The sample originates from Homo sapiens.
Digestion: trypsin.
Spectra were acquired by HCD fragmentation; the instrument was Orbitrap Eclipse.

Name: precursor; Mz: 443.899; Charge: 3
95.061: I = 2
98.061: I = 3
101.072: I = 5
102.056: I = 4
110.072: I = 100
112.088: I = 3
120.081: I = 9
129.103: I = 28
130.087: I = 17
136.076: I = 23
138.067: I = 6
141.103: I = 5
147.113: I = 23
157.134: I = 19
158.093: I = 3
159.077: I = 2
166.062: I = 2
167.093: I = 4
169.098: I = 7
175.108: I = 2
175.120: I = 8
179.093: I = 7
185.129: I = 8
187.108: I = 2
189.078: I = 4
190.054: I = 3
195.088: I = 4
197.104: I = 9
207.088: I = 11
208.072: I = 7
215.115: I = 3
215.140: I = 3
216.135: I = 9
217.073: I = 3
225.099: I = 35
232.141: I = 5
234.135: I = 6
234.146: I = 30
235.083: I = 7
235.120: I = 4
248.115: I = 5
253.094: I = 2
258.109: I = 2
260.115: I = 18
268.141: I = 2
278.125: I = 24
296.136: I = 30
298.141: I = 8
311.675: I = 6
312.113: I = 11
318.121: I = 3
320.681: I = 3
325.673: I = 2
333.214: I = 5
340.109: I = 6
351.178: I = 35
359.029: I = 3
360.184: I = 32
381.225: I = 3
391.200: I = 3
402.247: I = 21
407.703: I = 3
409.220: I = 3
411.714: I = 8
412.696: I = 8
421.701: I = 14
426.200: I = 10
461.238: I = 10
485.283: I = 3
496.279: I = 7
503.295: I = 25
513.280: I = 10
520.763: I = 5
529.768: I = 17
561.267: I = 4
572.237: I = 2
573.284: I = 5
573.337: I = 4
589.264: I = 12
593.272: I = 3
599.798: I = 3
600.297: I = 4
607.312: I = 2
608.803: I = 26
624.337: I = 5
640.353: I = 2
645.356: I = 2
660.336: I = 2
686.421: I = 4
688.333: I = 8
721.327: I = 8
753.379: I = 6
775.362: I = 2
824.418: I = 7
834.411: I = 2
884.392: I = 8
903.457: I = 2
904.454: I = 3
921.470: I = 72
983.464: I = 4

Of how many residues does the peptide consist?
It contains 12 residues.

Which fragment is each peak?
147.113 -> y1, 234.146 -> y2, 333.214 -> y3, 496.279 -> y4, 624.337 -> y5, 753.379 -> y6, 824.418 -> y7, 921.470 -> y8, 461.238 -> y8++, 529.768 -> y9++, 573.284 -> y10++, 608.803 -> y11++, 185.129 -> b2, 409.220 -> b4, 834.411 -> b8, 129.103 -> y1-H2O, 130.087 -> y1-NH3, 216.135 -> y2-H2O, 607.312 -> y5-NH3, 903.457 -> y8-H2O, 520.763 -> y9-H2O++, 599.798 -> y11-H2O++, 157.134 -> a2, 381.225 -> a4, 141.103 -> internal-PA-CO, 159.077 -> internal-AS, 169.098 -> internal-PA, 187.108 -> internal-VS, 197.104 -> internal-SH-CO, 207.088 -> internal-SH-H2O, 225.099 -> internal-SH, 235.120 -> internal-HP, 258.109 -> internal-EQ, 278.125 -> internal-ASH-H2O, 296.136 -> internal-ASH, 298.141 -> internal-PAE, 391.200 -> internal-QYV, 426.200 -> internal-PAEQ, 589.264 -> internal-PAEQY, 688.333 -> internal-PAEQYV, 101.072 -> imm. Q, 102.056 -> imm. E, 110.072 -> imm. H, 136.076 -> imm. Y, 600.297 -> y11-H2O++ isotope

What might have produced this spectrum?
IASHPAEQYVSK
Chance of being right: 0.99

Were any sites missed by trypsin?
No.

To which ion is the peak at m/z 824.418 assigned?
The ion observed at m/z 824.418 is y7. It represents the last 7 residues (AEQYVSK), charge 1+.